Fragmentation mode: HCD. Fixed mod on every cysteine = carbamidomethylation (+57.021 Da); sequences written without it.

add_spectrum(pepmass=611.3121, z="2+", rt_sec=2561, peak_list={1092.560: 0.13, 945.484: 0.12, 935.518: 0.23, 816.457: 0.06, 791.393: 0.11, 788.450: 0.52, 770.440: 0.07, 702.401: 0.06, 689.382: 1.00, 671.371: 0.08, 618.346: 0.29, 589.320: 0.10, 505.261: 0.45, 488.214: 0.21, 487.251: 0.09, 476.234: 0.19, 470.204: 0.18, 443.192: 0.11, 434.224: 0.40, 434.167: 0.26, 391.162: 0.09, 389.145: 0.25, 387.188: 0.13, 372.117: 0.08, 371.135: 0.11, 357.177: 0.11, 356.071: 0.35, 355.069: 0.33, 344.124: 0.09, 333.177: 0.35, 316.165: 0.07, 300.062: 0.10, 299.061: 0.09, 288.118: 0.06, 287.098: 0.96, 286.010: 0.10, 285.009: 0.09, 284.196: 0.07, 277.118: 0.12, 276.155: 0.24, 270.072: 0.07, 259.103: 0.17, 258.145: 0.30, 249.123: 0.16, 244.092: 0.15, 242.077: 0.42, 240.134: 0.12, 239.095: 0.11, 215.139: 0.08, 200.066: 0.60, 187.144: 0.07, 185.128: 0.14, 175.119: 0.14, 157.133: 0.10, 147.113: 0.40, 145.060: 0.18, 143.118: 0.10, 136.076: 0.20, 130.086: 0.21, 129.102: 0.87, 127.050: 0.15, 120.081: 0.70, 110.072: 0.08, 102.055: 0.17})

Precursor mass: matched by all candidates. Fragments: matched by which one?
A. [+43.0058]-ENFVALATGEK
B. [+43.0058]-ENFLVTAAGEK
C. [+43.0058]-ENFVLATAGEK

Option A. Totals of matched b and y ions: 11 for A, 7 for B and 9 for C.

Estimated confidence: high, 99%
Fragment matches:
102.055  Imm-E
120.081  Imm-F
129.102  y1-H2O
130.086  y1-NH3
145.060  a1
147.113  y1
157.133  int(AL-CO)
185.128  int(AL)
258.145  y2-H2O
259.103  a2
270.072  b2-NH3
276.155  y2
284.196  int(VAL)
287.098  b2
288.118  int(TGE)
333.177  y3
434.167  b3
434.224  y4
487.251  y5-H2O
505.261  y5
618.346  y6
671.371  y7-H2O
689.382  y7
770.440  y8-H2O
788.450  y8
935.518  y9